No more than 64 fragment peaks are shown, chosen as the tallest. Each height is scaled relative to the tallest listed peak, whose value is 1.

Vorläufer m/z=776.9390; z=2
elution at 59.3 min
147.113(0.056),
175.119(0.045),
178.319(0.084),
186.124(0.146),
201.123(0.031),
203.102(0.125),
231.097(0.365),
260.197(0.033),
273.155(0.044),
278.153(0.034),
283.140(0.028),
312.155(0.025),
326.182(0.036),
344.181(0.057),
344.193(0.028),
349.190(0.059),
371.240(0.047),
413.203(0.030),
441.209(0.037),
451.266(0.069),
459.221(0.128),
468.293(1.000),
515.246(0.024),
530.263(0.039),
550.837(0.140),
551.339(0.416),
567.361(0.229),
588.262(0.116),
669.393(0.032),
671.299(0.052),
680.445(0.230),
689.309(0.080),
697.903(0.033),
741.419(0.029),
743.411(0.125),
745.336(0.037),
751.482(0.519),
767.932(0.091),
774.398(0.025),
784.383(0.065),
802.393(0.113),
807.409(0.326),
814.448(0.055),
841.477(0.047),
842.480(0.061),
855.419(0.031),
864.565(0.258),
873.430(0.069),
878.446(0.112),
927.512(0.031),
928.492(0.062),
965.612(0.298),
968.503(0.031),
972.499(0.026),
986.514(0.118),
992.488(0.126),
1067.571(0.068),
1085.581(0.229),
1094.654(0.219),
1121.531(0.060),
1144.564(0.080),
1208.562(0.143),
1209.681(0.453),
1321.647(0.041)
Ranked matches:
#1 ASGKDETIALVPPVR: 0.99
Modifications: none | Molecular formula: C68H117N19O22 | Precursor mass error: +0.9 ppm | Matched intensity: 70% | Cleavages seen: 13 of 14 | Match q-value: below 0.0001 | Observed mass: 1551.863 Da
Interpreted peaks:
147.113(0.056) "n/a",
175.119(0.045) "y1",
178.319(0.084) "n/a",
186.124(0.146) "int GK",
201.123(0.031) "n/a",
203.102(0.125) "int ET-CO",
231.097(0.365) "int ET",
260.197(0.033) "n/a",
273.155(0.044) "int SGK",
278.153(0.034) "n/a",
283.140(0.028) "n/a",
312.155(0.025) "n/a",
326.182(0.036) "b4-H2O",
344.181(0.057) "int ETI",
344.193(0.028) "b4",
349.190(0.059) "n/a",
371.240(0.047) "y3",
413.203(0.030) "n/a",
441.209(0.037) "b5-H2O",
451.266(0.069) "y4-NH3",
459.221(0.128) "b5",
468.293(1.000) "y4",
515.246(0.024) "n/a",
530.263(0.039) "n/a",
550.837(0.140) "n/a",
551.339(0.416) "n/a",
567.361(0.229) "y5",
588.262(0.116) "b6",
669.393(0.032) "y12++",
671.299(0.052) "b7-H2O",
680.445(0.230) "y6",
689.309(0.080) "b7",
697.903(0.033) "y13++",
741.419(0.029) "y14++",
743.411(0.125) "n/a",
745.336(0.037) "n/a",
751.482(0.519) "y7",
767.932(0.091) "precursor-H2O++",
774.398(0.025) "a8",
784.383(0.065) "b8-H2O",
802.393(0.113) "b8",
807.409(0.326) "n/a",
814.448(0.055) "n/a",
841.477(0.047) "n/a",
842.480(0.061) "n/a",
855.419(0.031) "b9-H2O",
864.565(0.258) "y8",
873.430(0.069) "b9",
878.446(0.112) "n/a",
927.512(0.031) "n/a",
928.492(0.062) "n/a",
965.612(0.298) "y9",
968.503(0.031) "b10-H2O",
972.499(0.026) "n/a",
986.514(0.118) "b10",
992.488(0.126) "n/a",
1067.571(0.068) "b11-H2O",
1085.581(0.229) "b11",
1094.654(0.219) "y10",
1121.531(0.060) "n/a",
1144.564(0.080) "n/a",
1208.562(0.143) "n/a",
1209.681(0.453) "y11",
1321.647(0.041) "n/a"

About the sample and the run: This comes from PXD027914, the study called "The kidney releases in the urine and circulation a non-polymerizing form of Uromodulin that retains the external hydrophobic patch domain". Sample details: organism: Homo sapiens; method: Orbitrap Fusion Lumos, trypsin digest, EThcD. The digesting enzyme was trypsin. MS2 fragmentation method: HCD.